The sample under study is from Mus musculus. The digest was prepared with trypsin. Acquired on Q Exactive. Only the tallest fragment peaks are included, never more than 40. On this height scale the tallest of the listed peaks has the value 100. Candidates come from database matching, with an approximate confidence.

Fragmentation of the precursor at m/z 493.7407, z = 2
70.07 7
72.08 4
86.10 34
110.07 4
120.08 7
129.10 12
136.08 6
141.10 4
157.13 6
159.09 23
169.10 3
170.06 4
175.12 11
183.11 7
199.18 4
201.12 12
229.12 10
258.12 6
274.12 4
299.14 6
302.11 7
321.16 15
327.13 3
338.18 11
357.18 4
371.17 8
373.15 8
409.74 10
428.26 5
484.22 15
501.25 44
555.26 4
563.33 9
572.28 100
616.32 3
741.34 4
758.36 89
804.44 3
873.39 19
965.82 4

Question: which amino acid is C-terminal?
R, arginine.

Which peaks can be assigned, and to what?
ion	m/z
y1 +R	175.12
y2 +Y	338.18
y3 +Y	501.25
y4 +A	572.28
y5 +W	758.36
y6 +D	873.39
b2 +ID	229.12
y2-NH3	321.16
y3-NH3	484.22
y4-NH3	555.26
y5-NH3²⁺	371.17
a2	201.12
int. WA	258.12
int. DW-CO	274.12
int. YY-CO	299.14
int. DW	302.11
int. YY	327.13
int. DWA	373.15
imm L/I	86.10
imm Y	136.08
imm W	159.09

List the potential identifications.
IDWAYYR
Estimated probability: 0.99
Runners-up: n/a

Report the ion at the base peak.
The peak at m/z 572.28 belongs to y4, i.e. the last 4 residues (AYYR), charge 1+.

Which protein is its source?
ATP synthase peripheral stalk subunit d, mitochondrial (Atp5pd, Q9DCX2), residues 52 to 58.